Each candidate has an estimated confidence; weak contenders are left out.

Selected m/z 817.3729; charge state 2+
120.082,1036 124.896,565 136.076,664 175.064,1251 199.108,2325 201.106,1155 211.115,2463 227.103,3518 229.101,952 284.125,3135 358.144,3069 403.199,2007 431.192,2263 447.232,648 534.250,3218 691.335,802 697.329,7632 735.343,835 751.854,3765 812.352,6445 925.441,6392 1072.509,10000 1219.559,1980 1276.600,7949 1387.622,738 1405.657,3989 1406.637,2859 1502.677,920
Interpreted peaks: Imm-F at 120.082; Imm-Y at 136.076; internal PE-CO at 199.108; a2 at 201.106; internal PE at 227.103; b2 at 229.101; internal PEG at 284.125; b3 at 358.144; internal PEGF at 431.192; y4 at 447.232; y6 at 697.329; y13^2+ at 751.854; y7 at 812.352; y8 at 925.441; y9 at 1072.509; y11 at 1276.600; y12-H2O at 1387.622; y12 at 1405.657; y13 at 1502.677
Leading candidate: MPEGFFLDYSGQSR
Match probability: 0.99
PTMs: none; Elemental formula: C73H104N18O23S; Monoisotopic mass: 1632.7242 Da; Matched intensity: 81%; Protein: AcrB/AcrD/AcrF multidrug efflux protein (BruAb1_1094, Q57D49); Protein's organism: Brucella abortus; Observed mass: 1632.731 Da

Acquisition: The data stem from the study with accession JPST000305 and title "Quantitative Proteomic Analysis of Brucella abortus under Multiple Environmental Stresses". This sample is of Brucella abortus origin. The sample: strain: 104-M; material: cells. The proteins underwent trypsin digestion. Analysis was carried out on Q Exactive.